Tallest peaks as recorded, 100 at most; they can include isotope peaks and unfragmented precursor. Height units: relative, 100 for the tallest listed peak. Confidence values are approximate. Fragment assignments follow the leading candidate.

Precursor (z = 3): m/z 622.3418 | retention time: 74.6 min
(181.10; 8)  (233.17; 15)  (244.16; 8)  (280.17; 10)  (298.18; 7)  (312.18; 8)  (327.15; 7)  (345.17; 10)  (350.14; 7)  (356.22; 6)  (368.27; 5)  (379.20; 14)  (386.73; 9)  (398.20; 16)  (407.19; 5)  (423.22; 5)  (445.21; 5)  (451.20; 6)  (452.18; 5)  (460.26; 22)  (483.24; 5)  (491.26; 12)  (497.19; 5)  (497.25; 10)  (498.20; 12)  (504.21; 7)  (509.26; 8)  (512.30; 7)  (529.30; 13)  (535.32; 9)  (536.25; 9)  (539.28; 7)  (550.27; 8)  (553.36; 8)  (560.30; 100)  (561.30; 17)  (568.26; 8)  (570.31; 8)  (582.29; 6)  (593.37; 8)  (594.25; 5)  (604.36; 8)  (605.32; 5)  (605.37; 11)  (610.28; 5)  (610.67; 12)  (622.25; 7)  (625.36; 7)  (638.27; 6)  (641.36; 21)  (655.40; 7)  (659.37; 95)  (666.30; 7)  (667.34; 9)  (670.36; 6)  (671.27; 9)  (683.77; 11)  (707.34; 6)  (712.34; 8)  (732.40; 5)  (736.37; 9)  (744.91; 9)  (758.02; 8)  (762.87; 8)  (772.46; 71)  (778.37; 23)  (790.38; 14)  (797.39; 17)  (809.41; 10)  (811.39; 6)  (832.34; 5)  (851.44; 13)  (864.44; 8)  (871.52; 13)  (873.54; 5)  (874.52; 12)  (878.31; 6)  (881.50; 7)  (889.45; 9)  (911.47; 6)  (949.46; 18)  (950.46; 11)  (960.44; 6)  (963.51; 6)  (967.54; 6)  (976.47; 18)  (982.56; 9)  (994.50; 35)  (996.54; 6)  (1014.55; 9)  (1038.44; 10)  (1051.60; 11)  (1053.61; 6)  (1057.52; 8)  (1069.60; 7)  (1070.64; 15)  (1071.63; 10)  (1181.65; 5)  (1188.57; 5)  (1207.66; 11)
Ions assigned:
* 244.16 = y2
* 298.18 = int(PTV)
* 379.20 = a4
* 386.73 = y7^2
* 407.19 = b4
* 535.32 = y10^2
* 536.25 = b5-18
* 560.30 = y5
* 641.36 = y6-18
* 659.37 = y6
* 667.34 = b6
* 772.46 = y7
* 778.37 = b7-18
* 871.52 = y8
* 976.47 = b9-18
* 994.50 = b9
* 1051.60 = y10-18
* 1181.65 = y11-17
Shortlist:
- SVGYFIEPTVIVTTNPK (prob. 99%)
PTMs: none
Molecular formula: C87H137N19O26
Theoretical neutral mass: 1863.9982 Da
Precursor mass error: +2.9 ppm
Intensity explained: 40%
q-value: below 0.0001

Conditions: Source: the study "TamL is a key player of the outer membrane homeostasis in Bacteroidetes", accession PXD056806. Taxonomy: Flavobacterium johnsoniae. Experimental condition: medium: CYE medium. Peptides were produced with trypsin as the protease. Acquisition was done on timsTOF Pro.